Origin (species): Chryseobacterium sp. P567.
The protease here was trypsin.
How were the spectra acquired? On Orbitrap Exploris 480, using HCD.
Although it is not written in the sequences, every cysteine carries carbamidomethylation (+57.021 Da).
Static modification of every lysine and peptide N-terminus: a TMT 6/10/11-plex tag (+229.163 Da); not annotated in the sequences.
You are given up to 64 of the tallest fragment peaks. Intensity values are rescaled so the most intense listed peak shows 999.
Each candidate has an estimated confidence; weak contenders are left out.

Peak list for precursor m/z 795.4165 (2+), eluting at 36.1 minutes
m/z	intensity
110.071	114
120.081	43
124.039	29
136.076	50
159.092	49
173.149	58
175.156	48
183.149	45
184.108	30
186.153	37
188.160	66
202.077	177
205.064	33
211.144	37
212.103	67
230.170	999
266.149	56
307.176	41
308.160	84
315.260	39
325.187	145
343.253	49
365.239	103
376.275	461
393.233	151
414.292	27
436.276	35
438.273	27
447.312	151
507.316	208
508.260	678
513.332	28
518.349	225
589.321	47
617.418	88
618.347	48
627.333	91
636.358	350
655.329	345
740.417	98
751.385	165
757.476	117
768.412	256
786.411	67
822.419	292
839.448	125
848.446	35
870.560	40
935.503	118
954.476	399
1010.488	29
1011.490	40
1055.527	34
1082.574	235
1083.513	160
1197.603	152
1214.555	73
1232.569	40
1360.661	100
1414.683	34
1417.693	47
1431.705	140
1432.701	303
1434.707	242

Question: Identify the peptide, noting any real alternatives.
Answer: YN(deam)FIADEMK (0.99)

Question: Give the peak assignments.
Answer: 120.08: imm(F); 136.08: imm(Y); 230.17: tag ion; 365.24: a1; 376.28: y1; 393.23: b1; 507.32: y2; 508.26: b2; 618.35: y3-H2O; 627.33: a3; 636.36: y3; 655.33: b3; 740.42: a4; 751.39: y4; 768.41: b4; 786.41: prec-H2O++; 822.42: y5; 839.45: b5; 935.50: y6; 954.48: b6; 1055.53: a7; 1082.57: y7; 1083.51: b7; 1197.60: y8; 1214.56: b8

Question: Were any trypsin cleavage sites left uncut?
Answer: None present.

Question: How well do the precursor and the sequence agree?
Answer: By calculation the m/z is 795.4179, which means an error of -1.8 ppm.